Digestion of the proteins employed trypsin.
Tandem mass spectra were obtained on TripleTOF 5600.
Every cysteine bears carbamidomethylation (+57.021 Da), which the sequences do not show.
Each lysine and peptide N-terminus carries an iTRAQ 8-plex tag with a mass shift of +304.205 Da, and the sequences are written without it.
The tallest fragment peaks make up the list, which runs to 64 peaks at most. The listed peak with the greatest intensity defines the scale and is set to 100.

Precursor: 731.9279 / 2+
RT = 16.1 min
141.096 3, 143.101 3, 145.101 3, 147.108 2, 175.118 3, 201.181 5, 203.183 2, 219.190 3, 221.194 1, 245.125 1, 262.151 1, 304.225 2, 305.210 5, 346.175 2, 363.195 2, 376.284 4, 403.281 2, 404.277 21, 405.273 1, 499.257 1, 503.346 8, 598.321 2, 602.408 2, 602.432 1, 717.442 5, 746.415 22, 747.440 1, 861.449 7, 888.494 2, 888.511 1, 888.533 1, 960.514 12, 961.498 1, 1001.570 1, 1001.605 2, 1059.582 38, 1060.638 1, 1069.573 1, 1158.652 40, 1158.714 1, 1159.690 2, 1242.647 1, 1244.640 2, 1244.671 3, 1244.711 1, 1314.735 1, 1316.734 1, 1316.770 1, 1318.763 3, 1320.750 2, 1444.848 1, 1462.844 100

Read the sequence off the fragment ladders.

Precursor at m/z 731.9279 and 2+, hence neutral mass 1461.841 Da.

y ladder (C-terminus first), start = water + proton (19.018):
y1 175.118: +156.100 = R
y2 262.151: +87.033 = S
y3 363.195: +101.044 = T
y? 746.415: +383.220 = a stretch of undetermined residues
y? 861.449: +115.034 = D
y? 960.514: +99.065 = V
y? 1059.582: +99.068 = V
MH+ minus the last y ion: 403.27 = V with the terminal +304.21

The b series is read from the N-terminus and starts from a proton (1.007):
b1 404.277: +403.270 = V with the terminal +304.21
b2 503.346: +99.069 = V
b3 602.408: +99.062 = V
b4 717.442: +115.034 = D
b6 888.511: +171.069 = a gap, perhaps G + N
b7 1001.605: +113.094 = L/I

From b 1001.605, y 363.195 and the neutral mass: 99.06 = V

These singly charged ions give only part of the sequence: VVVD<171.069>LVTSR. Read L as L or I.

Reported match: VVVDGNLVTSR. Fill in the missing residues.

Gap 171.069 -> GN (171.064)
Its calculated mass is 1461.846 Da, and the precursor gives 1461.841.

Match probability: 99%
Marked peaks: 175.118 -> y1, 245.125 -> y2-NH3, 262.151 -> y2, 305.210 -> cleaved tag, 346.175 -> y3-NH3, 363.195 -> y3, 376.284 -> a1, 404.277 -> b1, 503.346 -> b2, 602.408 -> b3, 717.442 -> b4, 746.415 -> y7, 861.449 -> y8, 888.511 -> b6, 960.514 -> y9, 1001.605 -> b7, 1059.582 -> y10, 1462.844 -> prec